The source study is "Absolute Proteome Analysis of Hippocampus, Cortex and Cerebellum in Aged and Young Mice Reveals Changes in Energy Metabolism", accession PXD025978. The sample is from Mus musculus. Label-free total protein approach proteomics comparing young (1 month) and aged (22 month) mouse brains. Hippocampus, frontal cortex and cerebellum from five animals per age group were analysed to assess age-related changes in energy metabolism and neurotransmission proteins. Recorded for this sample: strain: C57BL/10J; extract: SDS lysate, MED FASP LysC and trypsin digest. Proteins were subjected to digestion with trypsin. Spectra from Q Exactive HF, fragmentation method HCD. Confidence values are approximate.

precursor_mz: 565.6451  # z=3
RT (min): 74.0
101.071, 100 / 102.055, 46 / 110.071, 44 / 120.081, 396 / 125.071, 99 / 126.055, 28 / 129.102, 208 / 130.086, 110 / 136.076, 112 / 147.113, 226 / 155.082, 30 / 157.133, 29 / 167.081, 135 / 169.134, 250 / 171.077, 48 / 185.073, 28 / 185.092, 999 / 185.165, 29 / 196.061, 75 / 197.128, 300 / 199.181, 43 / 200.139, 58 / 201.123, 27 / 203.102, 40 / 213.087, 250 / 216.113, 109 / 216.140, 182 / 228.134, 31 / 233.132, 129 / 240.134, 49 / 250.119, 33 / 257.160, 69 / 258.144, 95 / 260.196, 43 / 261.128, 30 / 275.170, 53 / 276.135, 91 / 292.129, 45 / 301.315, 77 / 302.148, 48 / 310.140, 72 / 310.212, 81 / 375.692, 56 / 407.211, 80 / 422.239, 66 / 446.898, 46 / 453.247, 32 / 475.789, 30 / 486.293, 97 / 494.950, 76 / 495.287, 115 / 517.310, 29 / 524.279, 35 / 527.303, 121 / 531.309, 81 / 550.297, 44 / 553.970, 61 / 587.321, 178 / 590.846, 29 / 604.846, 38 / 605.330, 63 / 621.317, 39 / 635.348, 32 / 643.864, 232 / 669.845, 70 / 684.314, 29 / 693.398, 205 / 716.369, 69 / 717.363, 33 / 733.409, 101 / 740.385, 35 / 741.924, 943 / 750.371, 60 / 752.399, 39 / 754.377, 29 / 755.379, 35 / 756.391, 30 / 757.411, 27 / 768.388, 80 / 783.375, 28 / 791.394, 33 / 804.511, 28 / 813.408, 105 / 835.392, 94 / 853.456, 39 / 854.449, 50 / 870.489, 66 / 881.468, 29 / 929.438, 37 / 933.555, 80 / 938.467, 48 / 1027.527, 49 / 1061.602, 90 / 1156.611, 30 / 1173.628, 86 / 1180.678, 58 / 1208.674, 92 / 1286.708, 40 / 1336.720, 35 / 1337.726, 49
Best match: DPPVLPRIQEQFQK 0.99
Modifications: none
Elemental formula: C77H123N21O22
Precursor mass error: -1.0 ppm
Matched intensity: 60%
Backbone bonds with an ion: 9 of 13
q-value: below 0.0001
Organism: Mus musculus
Neutral mass: 1693.913 Da
Order taken from the database: P6-E10
Assignments: 101.071 [Q immonium] | 102.055 [E immonium] | 120.081 [F immonium] | 129.102 [y1-H2O] | 130.086 [y1-NH3] | 147.113 [y1] | 169.134 [int PV-CO] | 185.092 [a2] | 197.128 [int PV] | 213.087 [b2] | 257.160 [y2-H2O] | 258.144 [y2-NH3] | 275.170 [y2] | 276.135 [int QF] | 292.129 [b3-H2O] | 310.140 [b3] | 310.212 [int PVL] | 422.239 [y3] | 494.950 [y12(3+)] | 495.287 [y12(3+) isotope] | 527.303 [y13(3+)] | 550.297 [y4] | 587.321 [y9(2+)] | 635.348 [y10-NH3(2+)] | 643.864 [y10(2+)] | 693.398 [y11(2+)] | 733.409 [y12-NH3(2+)] | 741.924 [y12(2+)] | 752.399 [int PRIQEQ] | 1156.611 [y9-NH3] | 1173.628 [y9] | 1286.708 [y10]